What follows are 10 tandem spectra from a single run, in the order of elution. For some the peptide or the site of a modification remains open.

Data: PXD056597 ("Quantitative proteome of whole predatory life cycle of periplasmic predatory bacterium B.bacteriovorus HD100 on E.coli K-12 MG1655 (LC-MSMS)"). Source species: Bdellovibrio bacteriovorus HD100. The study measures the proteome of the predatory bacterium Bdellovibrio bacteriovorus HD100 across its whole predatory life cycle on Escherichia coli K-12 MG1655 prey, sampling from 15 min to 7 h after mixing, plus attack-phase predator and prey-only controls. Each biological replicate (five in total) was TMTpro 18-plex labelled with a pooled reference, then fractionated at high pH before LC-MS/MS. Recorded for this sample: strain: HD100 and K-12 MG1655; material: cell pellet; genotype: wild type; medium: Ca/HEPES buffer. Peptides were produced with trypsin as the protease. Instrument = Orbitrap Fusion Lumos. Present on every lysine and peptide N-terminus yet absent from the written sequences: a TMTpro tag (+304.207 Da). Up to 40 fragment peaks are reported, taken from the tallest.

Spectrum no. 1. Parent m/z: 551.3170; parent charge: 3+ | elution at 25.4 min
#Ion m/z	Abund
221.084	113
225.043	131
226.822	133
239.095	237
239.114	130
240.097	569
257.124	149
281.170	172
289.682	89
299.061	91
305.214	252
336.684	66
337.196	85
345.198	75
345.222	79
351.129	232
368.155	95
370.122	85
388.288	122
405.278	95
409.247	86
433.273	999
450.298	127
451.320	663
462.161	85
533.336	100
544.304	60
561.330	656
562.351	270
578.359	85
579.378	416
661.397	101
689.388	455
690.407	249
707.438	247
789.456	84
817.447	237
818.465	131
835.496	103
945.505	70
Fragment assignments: 451.32 [y_1], 579.38 [y_2], 707.44 [y_3], 835.50 [y_4], 433.27 [b_1], 561.33 [b_2], 689.39 [b_3], 817.45 [b_4], 945.51 [b_5], 562.35 [y_2-NH3], 690.41 [y_3-NH3], 818.47 [y_4-NH3], 544.30 [b_2-NH3], 405.28 [a_1], 533.34 [a_2], 661.40 [a_3], 789.46 [a_4], 257.12 [int. QQ], 305.21 [intact tag]
ID: QQQQQQQK (very strong, 99%)

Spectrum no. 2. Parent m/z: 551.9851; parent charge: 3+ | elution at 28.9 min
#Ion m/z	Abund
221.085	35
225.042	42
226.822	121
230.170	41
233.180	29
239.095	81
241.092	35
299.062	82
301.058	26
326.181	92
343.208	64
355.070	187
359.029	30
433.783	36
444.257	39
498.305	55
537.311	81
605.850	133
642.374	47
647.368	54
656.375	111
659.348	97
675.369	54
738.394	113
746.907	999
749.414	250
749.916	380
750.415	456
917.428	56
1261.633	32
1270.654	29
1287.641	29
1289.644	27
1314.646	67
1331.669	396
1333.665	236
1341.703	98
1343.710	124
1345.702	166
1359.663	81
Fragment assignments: 343.21 [y_3], 444.26 [y_4], 659.35 [y_6], 917.43 [y_8], 433.78 [b_2²⁺], 498.31 [b_3²⁺], 605.85 [b_5²⁺], 656.38 [b_6²⁺], 326.18 [y_3-NH3], 647.37 [b_6-H2O²⁺]
ID: KEETNTPAR (strong, 90%)

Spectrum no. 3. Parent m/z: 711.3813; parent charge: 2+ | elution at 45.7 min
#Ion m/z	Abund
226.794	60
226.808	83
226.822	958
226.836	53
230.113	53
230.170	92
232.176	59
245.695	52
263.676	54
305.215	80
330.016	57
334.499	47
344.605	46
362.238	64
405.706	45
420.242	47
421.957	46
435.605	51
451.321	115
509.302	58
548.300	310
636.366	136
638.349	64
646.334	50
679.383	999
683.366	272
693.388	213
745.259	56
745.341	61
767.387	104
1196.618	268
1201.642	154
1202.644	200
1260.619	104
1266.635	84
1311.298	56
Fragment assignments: 451.32 [y_1], 362.24 [b_1], 509.30 [b_2], 638.35 [b_3], 767.39 [b_4], 679.38 [precursor-CH4SO²⁺], 305.22 [intact tag]
ID: GFEEM[Oxidation]GK (strong, 90%)

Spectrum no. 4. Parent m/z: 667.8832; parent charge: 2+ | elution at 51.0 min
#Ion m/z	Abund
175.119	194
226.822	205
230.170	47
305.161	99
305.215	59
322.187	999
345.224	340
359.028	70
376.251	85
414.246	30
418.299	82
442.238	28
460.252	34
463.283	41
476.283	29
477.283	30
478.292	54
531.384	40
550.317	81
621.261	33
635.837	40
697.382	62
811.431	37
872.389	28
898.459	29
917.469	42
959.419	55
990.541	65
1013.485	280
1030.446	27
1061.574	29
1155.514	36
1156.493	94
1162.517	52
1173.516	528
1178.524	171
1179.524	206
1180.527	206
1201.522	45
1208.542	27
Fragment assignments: 175.12 [y_1], 345.22 [y_3], 460.25 [y_4], 917.47 [y_8], 418.30 [b_1], 531.38 [b_2], 990.54 [b_6], 1061.57 [b_7], 442.24 [y_4-H2O], 305.22 [intact tag]
ID: LIQESDAVR (very strong, 99%)

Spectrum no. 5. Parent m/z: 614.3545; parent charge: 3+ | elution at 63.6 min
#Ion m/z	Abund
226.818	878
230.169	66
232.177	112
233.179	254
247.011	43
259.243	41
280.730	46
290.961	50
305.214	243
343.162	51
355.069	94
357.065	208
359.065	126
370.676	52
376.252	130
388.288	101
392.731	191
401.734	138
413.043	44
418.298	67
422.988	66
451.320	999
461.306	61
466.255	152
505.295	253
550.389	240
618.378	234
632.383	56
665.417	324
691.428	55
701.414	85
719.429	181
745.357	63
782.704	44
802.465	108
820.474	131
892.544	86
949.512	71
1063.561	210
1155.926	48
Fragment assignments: 451.32 [y_1], 550.39 [y_2], 665.42 [y_3], 892.54 [y_6], 376.25 [b_1], 505.30 [b_2], 618.38 [b_3], 719.43 [b_4], 820.47 [b_5], 949.51 [b_6], 1063.56 [b_8], 701.41 [b_4-H2O], 802.47 [b_5-H2O], 691.43 [a_4], 343.16 [int. GGLD], 305.21 [intact tag]
ID: AELTTEGGLDVK (very strong, 99%)

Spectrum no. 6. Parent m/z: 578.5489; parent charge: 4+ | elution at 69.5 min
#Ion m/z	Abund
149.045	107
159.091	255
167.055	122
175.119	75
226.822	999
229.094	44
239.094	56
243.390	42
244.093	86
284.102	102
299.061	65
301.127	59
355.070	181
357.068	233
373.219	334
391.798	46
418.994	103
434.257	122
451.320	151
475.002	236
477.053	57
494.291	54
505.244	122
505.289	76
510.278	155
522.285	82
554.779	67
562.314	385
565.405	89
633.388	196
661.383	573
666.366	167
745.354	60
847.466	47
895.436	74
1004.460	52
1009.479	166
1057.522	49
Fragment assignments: 175.12 [y_1], 373.22 [y_3], 510.28 [y_4], 666.37 [y_6], 895.44 [y_8], 1009.48 [y_9], 505.24 [y_9²⁺], 554.78 [y_10²⁺], 434.26 [b_1], 505.29 [b_2], 562.31 [b_3], 661.38 [b_4], 847.47 [b_5], 633.39 [a_4], 229.09 [int. NN], 244.09 [int. NE], 301.13 [int. WN], 159.09 [imm. W]
ID: EAGVWNELVNNDGVHPTR (very strong, 99%)

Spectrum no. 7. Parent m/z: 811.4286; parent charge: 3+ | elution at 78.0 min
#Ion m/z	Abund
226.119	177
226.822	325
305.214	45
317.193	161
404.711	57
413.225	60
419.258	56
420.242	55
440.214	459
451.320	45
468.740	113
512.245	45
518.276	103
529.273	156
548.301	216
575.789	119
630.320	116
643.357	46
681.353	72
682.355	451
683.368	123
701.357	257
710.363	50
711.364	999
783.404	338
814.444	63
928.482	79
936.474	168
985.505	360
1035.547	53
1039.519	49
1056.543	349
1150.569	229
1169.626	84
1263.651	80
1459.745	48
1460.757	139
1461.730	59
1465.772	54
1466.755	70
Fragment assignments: 317.19 [y_3], 529.27 [y_5], 630.32 [y_6], 701.36 [y_7], 814.44 [y_8], 928.48 [y_9], 985.51 [y_10], 1056.54 [y_11], 1169.63 [y_12], 420.24 [b_1], 548.30 [b_2], 711.36 [b_3], 936.47 [b_5], 1035.55 [b_6], 1150.57 [b_7], 1263.65 [b_8], 512.25 [y_5-NH3], 1039.52 [y_11-NH3], 683.37 [a_3], 226.12 [int. PQ], 440.21 [int. PQVD], 305.21 [intact tag]
ID: DQYPQVDLIAGNLATPDAAR (very strong, 99%)

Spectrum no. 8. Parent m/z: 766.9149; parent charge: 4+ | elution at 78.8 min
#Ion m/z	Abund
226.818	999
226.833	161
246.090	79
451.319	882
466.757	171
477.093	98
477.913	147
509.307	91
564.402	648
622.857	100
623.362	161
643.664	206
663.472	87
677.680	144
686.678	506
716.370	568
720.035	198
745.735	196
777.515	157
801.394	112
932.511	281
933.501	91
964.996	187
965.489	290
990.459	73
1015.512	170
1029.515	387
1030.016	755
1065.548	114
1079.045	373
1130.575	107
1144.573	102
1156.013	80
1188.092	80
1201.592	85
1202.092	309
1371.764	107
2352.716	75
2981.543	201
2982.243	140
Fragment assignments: 451.32 [y_1], 564.40 [y_2], 663.47 [y_3], 777.52 [y_4], 932.51 [b_5], 466.76 [b_5²⁺], 716.37 [b_9²⁺], 477.91 [b_9³⁺], 965.00 [b_14²⁺], 643.66 [b_14³⁺], 1029.52 [b_15²⁺], 686.68 [b_15³⁺], 1079.05 [b_16²⁺], 1144.57 [b_17²⁺], 1201.59 [b_18²⁺], 801.39 [b_18³⁺], 246.09 [int. MN], 965.49 [b_14²⁺ 13C], 1030.02 [b_15²⁺ 13C]
ID: NREIDMRPDPITADEVMNVIK (strong, 90%)

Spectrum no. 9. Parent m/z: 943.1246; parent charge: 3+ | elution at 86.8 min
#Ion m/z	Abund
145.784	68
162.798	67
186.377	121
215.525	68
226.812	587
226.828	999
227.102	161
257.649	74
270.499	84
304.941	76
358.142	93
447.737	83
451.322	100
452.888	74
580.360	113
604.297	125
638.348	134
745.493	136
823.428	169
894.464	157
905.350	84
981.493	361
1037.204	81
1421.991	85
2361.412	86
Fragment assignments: 451.32 [y_1], 580.36 [y_2], 638.35 [b_3], 823.43 [b_5], 894.46 [b_6], 981.49 [b_7], 358.14 [int. PEM]
ID: DAFGQASPEMAQFVDM[Oxidation]MAEK (weak, 40%); DAFGQASPEMAQFVDMM[Oxidation]AEK (very weak, 30%); DAFGQASPEM[Oxidation]AQFVDMMAEK (very weak, 15%)

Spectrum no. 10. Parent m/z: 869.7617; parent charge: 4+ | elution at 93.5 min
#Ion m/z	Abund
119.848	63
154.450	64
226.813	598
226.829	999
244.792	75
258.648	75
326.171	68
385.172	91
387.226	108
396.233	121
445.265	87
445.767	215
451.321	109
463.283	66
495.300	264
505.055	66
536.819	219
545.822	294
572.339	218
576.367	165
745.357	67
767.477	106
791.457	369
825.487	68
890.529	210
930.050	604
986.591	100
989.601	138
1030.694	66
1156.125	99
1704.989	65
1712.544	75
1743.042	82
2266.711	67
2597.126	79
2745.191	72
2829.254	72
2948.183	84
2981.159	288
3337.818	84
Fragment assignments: 451.32 [y_1], 1030.69 [y_3], 767.48 [y_8²⁺], 930.05 [y_11²⁺], 986.59 [y_12²⁺], 463.28 [b_2], 576.37 [b_3], 791.46 [b_5], 890.53 [b_6], 989.60 [b_7], 445.27 [b_2-H2O], 326.17 [int. PID]
ID: SAISQVVTAETLLPIDLGMTTFKK (strong, 90%)